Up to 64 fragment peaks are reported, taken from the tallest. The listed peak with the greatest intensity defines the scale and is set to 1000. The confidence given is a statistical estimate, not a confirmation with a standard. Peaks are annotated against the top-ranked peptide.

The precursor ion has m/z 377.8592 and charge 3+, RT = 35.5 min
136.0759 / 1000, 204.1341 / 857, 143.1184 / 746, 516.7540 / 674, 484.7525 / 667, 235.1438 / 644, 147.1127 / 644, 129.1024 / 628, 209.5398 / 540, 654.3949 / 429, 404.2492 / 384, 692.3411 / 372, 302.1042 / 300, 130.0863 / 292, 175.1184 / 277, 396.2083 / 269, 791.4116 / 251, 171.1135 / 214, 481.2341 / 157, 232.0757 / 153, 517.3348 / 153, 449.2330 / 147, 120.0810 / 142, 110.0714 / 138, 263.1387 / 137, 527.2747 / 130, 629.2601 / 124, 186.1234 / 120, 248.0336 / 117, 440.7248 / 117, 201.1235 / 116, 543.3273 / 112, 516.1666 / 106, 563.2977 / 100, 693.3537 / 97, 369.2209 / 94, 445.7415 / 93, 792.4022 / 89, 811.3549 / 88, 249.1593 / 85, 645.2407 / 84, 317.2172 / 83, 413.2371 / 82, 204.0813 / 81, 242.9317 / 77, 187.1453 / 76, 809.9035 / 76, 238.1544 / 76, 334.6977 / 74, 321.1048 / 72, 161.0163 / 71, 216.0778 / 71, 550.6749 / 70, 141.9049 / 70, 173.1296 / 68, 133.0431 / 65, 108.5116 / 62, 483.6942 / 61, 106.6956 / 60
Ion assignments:
- y1, 147.1127
- y2, 204.1341
- y3, 317.2172
- y4, 404.2492
- y5, 517.3348
- y6, 654.3949
- y8^2, 481.2341
- y9^2, 516.7540
- b2, 171.1135
- y1-H2O, 129.1024
- y1-NH3, 130.0863
- y2-H2O, 186.1234
- y8-CH4SO^2, 449.2330
- y9-CH4SO^2, 484.7525
- a2, 143.1184
- internal AC(cam)M(ox)H, 516.1666
- imm. H, 110.0714
- imm. C(cam), 133.0431
Candidates:
- VAC(cam)M(ox)HISIGK, very strong, 99%
Molecular formula: C47H82N14O14S2
Monoisotopic mass: 1130.5576 Da
Intensity explained: 49%
Bond coverage: 8 of 9
Protein: Histidine kinase (BSQ49_04625, A0A3Q8CK38)
Measured neutral mass: 1130.556 Da
Order not fixed by the main ion series: C3-M4

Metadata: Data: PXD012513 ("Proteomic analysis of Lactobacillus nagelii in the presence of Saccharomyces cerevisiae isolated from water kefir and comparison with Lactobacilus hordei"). Experimental condition: organism: Liquorilactobacillus hordei; strain: TMW 1.1822; material: whole culture cells; treatment: none (single culture); time: 10 hour; medium: water kefir medium. Proteins were digested with trypsin. Mass spectrometer Q Exactive HF, fragmentation HCD.